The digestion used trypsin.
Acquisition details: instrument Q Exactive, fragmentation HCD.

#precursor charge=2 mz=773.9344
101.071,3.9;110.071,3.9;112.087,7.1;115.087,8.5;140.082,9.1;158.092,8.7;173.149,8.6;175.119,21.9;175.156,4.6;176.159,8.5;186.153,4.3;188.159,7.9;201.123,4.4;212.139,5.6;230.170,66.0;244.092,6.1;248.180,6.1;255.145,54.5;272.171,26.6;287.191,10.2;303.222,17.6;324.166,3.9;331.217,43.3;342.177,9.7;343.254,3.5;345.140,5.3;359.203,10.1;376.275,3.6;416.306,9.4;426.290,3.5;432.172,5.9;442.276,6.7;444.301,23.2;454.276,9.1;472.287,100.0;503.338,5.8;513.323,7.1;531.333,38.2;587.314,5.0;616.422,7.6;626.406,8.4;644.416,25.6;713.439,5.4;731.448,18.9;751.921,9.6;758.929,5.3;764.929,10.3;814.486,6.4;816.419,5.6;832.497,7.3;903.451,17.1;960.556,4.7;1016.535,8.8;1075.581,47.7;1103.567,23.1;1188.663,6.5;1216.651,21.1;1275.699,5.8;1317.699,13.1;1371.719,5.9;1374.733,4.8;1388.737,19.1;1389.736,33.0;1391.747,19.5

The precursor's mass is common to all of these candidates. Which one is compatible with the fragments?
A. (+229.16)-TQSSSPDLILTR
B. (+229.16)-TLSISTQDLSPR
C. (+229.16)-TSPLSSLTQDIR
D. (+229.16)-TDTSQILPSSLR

Answer: B
Counting the matched b and y ions gives 3 for A, 20 for B, 3 for C and 3 for D.

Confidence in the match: near certain
Annotated peaks: 175.119 y1, 272.171 y2, 359.203 y3, 472.287 y4, 587.314 y5, 816.419 y7, 903.451 y8, 1016.535 y9, 1103.567 y10, 1216.651 y11, 331.217 b1, 444.301 b2, 531.333 b3, 644.416 b4, 731.448 b5, 832.497 b6, 960.556 b7, 1075.581 b8, 1188.663 b9, 1275.699 b10, 158.092 y1-NH3, 255.145 y2-NH3, 342.177 y3-NH3, 454.276 y4-H2O, 426.290 b2-H2O, 513.323 b3-H2O, 626.406 b4-H2O, 713.439 b5-H2O, 814.486 b6-H2O, 303.222 a1, 416.306 a2, 503.338 a3, 616.422 a4, 764.929 prec-H2O²⁺, 201.123 int LS, 244.092 int QD, 345.140 int TQD, 432.172 int STQD, 101.071 Imm-Q, 112.087 Imm-R-NH3, 230.170 tag ion